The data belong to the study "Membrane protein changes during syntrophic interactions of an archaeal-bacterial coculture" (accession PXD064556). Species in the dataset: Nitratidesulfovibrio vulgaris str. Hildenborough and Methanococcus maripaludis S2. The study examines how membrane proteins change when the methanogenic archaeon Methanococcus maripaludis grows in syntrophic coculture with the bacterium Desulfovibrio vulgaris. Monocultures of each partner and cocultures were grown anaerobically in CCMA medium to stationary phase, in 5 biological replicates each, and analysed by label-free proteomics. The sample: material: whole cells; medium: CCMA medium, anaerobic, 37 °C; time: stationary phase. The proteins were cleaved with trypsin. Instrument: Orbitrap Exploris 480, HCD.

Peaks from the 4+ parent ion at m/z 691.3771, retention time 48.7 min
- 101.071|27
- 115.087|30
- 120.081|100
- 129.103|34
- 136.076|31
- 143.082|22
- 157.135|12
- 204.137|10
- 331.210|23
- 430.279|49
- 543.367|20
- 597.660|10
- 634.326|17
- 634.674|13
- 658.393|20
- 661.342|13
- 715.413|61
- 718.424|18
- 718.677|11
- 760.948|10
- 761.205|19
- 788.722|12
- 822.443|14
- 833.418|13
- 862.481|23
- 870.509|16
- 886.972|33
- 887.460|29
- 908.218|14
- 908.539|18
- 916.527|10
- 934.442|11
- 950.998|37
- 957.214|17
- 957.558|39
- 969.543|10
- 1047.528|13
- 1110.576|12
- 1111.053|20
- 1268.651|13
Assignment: KEFNVDLDKVRDALEQFGDIVVGR
Confidence in the match: 90%
Modified residues: none; Chemical formula: C122H196N34O39; Theoretical neutral mass: 2761.4399 Da; Mass error: +14.2 ppm; Matched intensity: 47%; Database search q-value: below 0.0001; Protein match: NYN domain-containing protein (MMP1050, Q6LYE1); Protein's organism: Methanococcus maripaludis; Precursor neutral mass: 2761.479 Da; Residues the ladder does not order: K1-L14, V22-R24
Interpreted peaks: 101.071 is imm(Q) | 120.081 is imm(F) | 331.210 is y3 | 430.279 is y4 | 543.367 is y5 | 634.326 is b16+++ | 658.393 is y6 | 715.413 is y7 | 822.443 is b14++ | 862.481 is y8 | 886.972 is b15++ | 950.998 is b16++